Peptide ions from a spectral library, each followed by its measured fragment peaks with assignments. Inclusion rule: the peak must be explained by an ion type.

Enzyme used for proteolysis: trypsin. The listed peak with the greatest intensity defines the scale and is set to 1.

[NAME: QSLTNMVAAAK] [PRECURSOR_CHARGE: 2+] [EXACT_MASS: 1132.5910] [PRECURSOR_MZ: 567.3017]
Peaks
	101.0703 | 0.175 a(1)
	147.1104 | 0.307 y(1)
	198.0863 | 0.145 b(2)-H2O
	201.1232 | 0.056 y(2)-NH3
	216.1015 | 0.203 b(2)
	218.1499 | 0.205 y(2)
	289.1844 | 0.185 y(3)
	311.1695 | 0.100 b(3)-H2O
	360.2245 | 0.337 y(4)
	413.2035 | 0.119 b(4)-NH3
	459.2931 | 0.226 y(5)
	558.2972 | 1.000 precursor-H2O 2+
	590.3325 | 0.292 y(6)
	657.2978 | 0.201 b(6)-H2O
	687.3530 | 0.075 y(7)-NH3
	704.3748 | 0.460 y(7)
	788.3987 | 0.074 y(8)-NH3
	805.4226 | 0.591 y(8)
	898.4431 | 0.173 b(9)-H2O
	918.5081 | 0.338 y(9)
	969.4765 | 0.129 b(10)-H2O
	1005.5333 | 0.189 y(10)
$$$$
Certainty: 0.99

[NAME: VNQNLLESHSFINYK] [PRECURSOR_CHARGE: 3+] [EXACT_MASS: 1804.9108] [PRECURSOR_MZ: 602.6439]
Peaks
	110.0704 | 0.301 imm H
	120.0805 | 0.063 imm F
	129.1017 | 1.000 y(1)-H2O
	136.0754 | 0.324 imm Y
	147.1121 | 0.219 y(1)
	186.1232 | 0.063 a(2)
	214.1191 | 0.169 b(2)
	310.1759 | 0.162 y(2)
	348.1935 | 0.051 int. SFI
	407.1972 | 0.043 y(3)-NH3
	424.2175 | 0.156 y(3)
	537.3007 | 0.108 y(4)
	667.3472 | 0.045 y(5)-NH3
	684.3718 | 0.137 y(5)
	771.4039 | 0.344 y(6)
	890.4434 | 0.046 y(7)-H2O
	908.4646 | 0.078 y(7)
	978.4659 | 0.067 y(8)-NH3
	995.4930 | 0.257 y(8)
	1106.5251 | 0.245 y(9)-H2O
	1124.5378 | 0.448 y(9)
	1237.6223 | 0.449 y(10)
	1350.7180 | 0.102 y(11)
	1464.7605 | 0.064 y(12)
	1574.7896 | 0.127 y(13)-H2O
$$$$
Certainty: 0.99